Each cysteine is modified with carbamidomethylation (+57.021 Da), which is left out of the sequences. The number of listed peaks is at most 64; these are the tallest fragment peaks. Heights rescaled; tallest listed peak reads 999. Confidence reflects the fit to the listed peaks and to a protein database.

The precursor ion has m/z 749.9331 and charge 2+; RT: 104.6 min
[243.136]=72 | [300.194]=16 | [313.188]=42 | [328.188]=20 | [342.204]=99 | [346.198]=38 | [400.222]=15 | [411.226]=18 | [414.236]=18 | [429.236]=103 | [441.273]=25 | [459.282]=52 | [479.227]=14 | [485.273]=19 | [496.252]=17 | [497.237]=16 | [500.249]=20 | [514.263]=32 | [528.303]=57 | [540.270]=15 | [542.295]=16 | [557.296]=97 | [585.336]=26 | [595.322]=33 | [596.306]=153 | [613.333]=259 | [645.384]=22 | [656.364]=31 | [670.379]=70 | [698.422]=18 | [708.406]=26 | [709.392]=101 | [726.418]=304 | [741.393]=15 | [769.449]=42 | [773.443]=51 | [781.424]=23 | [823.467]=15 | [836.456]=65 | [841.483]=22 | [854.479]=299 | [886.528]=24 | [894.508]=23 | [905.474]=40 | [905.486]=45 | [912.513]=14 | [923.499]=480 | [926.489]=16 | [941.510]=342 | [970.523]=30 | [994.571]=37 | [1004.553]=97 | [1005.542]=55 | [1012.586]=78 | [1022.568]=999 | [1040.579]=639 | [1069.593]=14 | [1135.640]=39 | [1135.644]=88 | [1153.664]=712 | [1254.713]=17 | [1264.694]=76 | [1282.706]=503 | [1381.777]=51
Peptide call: QAISNVIQSVLEVV [secure, 99%]
Monoisotopic mass: 1497.8403 Da
Precursor mass error: +7.6 ppm
Backbone bonds with an ion: 11 of 13
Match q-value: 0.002
Residues whose order the peaks leave open: Q1-I3
Annotated peaks:
243.14 → int LE
300.19 → int SVL
313.19 → b3
328.19 → y3-H2O
342.20 → int VLE
346.20 → y3
400.22 → b4
414.24 → int ISNV
429.24 → int SVLE
441.27 → y4-H2O
459.28 → y4
496.25 → b5-H2O
497.24 → b5-NH3
514.26 → b5
585.34 → a6
595.32 → b6-H2O
596.31 → b6-NH3
613.33 → b6
645.38 → y6
698.42 → a7
708.41 → b7-H2O
709.39 → b7-NH3
726.42 → b7
773.44 → y7
854.48 → b8
886.53 → y8
923.50 → b9-H2O
941.51 → b9
1012.59 → a10
1022.57 → b10-H2O
1040.58 → b10
1135.64 → b11-H2O
1153.66 → b11
1254.71 → a12
1264.69 → b12-H2O
1282.71 → b12
1381.78 → b13

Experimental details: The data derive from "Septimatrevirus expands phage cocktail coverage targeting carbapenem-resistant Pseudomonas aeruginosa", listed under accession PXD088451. Protease for the digest: trypsin. Spectra were acquired on timsTOF HT.